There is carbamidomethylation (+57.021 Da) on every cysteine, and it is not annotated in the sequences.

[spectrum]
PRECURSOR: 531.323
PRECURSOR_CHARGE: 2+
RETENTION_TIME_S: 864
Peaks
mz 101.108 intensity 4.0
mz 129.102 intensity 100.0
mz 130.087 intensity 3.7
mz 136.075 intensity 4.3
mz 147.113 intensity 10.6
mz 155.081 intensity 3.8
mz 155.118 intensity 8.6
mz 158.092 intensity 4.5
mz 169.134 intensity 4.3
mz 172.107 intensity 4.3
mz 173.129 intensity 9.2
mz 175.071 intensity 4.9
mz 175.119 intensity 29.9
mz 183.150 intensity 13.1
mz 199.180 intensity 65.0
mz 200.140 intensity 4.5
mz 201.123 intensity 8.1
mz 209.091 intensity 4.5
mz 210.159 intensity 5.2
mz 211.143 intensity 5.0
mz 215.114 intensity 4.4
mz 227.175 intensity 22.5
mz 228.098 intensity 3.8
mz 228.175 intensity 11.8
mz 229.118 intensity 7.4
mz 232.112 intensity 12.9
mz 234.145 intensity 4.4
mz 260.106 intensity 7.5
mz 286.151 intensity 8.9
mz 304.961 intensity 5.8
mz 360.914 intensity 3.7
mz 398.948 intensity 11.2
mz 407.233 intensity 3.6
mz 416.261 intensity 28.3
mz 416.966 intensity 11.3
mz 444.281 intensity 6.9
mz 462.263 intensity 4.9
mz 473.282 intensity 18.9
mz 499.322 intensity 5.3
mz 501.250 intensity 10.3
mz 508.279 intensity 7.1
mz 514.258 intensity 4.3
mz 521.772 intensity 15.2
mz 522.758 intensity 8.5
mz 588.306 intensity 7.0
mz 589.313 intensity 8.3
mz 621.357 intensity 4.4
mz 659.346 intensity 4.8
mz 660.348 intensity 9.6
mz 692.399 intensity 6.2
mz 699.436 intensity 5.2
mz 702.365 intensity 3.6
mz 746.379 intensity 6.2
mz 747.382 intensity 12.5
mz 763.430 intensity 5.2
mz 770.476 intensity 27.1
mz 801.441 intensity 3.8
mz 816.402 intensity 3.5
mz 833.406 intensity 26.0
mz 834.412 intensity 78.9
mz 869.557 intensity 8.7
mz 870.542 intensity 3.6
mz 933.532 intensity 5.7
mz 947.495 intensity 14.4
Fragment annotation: 147.113 [y1+ +K], 407.233 [y3+ +M(+15.99)I], 508.279 [y4+ +T], 621.357 [y5+ +I], 692.399 [y6+ +A], 763.430 [y7+ +A], 933.532 [y9+ +VA], 228.175 [b2+ +KV], 129.102 [y1-H2O+], 130.087 [y1-NH3+], 444.281 [y4-CH4SO+], 699.436 [y7-CH4SO+], 770.476 [y8-CH4SO+], 210.159 [b2-H2O+], 211.143 [b2-NH3+], 101.108 [a1+], 499.322 [precursor-CH4SO++]
Matches:
1) KVAAAITM(+15.99)IK	90%
Mods: oxidation on M8; Chemical formula: C47H88N12O13S; Calculated mass: 1060.6315 Da; Share of listed intensity explained: 28%; Cleavages seen: 8 of 9; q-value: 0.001; Source protein: 40S ribosomal protein S18 (H312_02434, A0A059EZM4); Location: 32-41; Organism: Anncaliia algerae; Observed mass: 1060.631 Da; Residues whose order the peaks leave open: M8-I9

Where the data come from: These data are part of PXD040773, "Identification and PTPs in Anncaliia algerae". The sample comes from Anncaliia algerae. Recorded for this sample: material: purified polar tubes from germinated spores; extract: 2.5% SDS extract. Peptides were generated by digestion with trypsin. Data were collected with HCD fragmentation on Q Exactive HF.